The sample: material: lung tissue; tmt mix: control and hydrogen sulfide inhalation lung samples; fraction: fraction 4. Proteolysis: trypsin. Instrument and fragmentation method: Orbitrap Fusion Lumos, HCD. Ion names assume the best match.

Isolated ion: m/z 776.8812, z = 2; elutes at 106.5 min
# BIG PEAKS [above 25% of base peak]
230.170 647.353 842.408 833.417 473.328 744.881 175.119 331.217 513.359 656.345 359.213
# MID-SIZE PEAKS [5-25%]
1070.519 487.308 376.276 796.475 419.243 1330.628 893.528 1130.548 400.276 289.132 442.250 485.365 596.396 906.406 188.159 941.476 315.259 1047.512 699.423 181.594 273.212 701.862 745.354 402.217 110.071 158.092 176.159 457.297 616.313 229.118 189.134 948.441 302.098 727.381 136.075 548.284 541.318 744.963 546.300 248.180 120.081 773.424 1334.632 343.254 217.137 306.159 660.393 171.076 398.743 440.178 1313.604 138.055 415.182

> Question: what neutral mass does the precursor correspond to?
The value is 1551.748 Da, the product of (m/z − 1.00728) and 2.

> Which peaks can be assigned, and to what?
175.12 (y1 +R); 306.16 (y2 +M); 419.24 (y3 +L); 548.28 (y4 +E); 647.35 (y5 +V); 833.42 (y7 +AD); 948.44 (y8 +D); 1047.51 (y9 +V); 359.21 (b1 +(tmt)-E); 906.41 (b6); 158.09 (y1-17); 289.13 (y2-17); 402.22 (y3-17); 745.35 (y6-17); 1130.55 (y10-64); 442.25 (b2-64); 541.32 (b3-64); 656.35 (b4-64); 727.38 (b5-64); 842.41 (b6-64); 941.48 (b7-64); 1070.52 (b8-64); 331.22 (a1); 744.88 (parent-64(2+)); 302.10 (int(DAD)); 415.18 (int(ADVE)); 230.17 (cleaved tag)

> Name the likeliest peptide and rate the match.
1) (tmt)-EM(ox)VDADVELMR 99%

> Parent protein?
GDP-mannose 4,6-dehydratase (A0A8D0N0M0), residues 250 to 260; number of other genes with the same peptide: 1.

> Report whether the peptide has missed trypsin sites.
No missed sites.

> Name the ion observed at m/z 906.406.
m/z 906.406 represents b6, namely the first 6 residues (EMVDAD), charge 1+.

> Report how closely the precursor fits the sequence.
Theoretical m/z 776.8811; mass error +0.2 ppm.